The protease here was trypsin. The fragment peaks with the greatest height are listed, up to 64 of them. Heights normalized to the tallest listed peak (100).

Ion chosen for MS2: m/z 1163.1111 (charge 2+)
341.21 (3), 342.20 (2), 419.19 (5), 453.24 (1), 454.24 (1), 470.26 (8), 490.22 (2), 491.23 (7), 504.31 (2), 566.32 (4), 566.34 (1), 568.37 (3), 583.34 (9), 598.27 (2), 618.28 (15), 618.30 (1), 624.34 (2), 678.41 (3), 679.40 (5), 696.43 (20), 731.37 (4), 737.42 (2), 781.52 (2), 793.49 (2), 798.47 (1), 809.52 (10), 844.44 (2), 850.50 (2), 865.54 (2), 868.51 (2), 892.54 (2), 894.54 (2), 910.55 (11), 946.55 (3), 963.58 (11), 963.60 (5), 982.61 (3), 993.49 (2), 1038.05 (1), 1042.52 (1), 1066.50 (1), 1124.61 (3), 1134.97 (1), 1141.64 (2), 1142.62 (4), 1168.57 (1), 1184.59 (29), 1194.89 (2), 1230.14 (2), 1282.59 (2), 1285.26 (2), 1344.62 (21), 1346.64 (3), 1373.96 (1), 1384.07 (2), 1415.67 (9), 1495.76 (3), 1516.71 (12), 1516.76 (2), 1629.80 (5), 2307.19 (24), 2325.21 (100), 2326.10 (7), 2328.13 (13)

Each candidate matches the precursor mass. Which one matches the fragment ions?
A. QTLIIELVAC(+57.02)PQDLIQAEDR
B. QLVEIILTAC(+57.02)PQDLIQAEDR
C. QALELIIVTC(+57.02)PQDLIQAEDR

Answer: B, QLVEIILTAC(+57.02)PQDLIQAEDR. Count the b and y ions that match: 10 for A, 18 for B and 8 for C.

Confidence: confident, 99%
Fragment matches:
419.19 y3
490.22 y4
618.28 y5
731.37 y6
844.44 y7
1184.59 y10
1344.62 y11
1415.67 y12
1516.71 y13
1629.80 y14
1042.52 y18++
341.21 b3
470.26 b4
583.34 b5
696.43 b6
809.52 b7
910.55 b8
1141.64 b10
453.24 b4-NH3
566.32 b5-NH3
678.41 b6-H2O
679.40 b6-NH3
892.54 b8-H2O
963.58 b9-H2O
1124.61 b10-NH3
781.52 a7
2325.21 precursor
342.20 int. LVE